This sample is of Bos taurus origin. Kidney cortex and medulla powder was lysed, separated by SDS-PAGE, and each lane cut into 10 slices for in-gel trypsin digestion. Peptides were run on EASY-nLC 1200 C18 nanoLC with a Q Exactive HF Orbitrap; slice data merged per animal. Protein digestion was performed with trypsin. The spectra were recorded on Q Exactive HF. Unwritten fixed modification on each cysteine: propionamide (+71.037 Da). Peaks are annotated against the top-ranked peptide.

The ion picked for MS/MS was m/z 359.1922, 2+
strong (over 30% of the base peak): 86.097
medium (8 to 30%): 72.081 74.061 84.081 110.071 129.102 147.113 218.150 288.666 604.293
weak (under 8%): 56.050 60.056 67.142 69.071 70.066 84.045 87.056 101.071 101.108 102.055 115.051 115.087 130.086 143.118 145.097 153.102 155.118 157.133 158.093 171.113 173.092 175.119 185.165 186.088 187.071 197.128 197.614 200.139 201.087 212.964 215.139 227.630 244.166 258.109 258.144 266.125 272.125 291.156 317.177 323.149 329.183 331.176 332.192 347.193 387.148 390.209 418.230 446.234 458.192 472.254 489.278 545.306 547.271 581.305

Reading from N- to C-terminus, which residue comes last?
Lysine, K.

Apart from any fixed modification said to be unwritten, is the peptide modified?
None to report.

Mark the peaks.
y1 (147.11) | y2 (218.15) | y3 (347.19) | y4 (418.23) | y5 (547.27) | y6 (604.29) | b2 (171.11) | y1-H2O (129.10) | y1-NH3 (130.09) | y2-H2O (200.14) | y3-H2O (329.18) | b2-H2O (153.10) | a2 (143.12) | int EA-CO (173.09) | int GE (187.07) | int EA (201.09) | int GEA (258.11) | int AEA (272.13) | int GEAE (387.15) | imm. E-H2O (84.05) | imm. K-NH3 (84.08) | imm. L/I (86.10) | imm. K (101.11) | imm. E (102.06)

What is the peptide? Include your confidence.
IGEAEAK (firm)

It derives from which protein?
Flotillin-1 (FLOT1, Q08DN8), residues 178 to 184.

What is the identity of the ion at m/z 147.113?
The m/z 147.113 peak is y1, meaning the last residue (K), charge 1+.

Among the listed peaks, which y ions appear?
y1, y2, y3, y4, y5 and y6.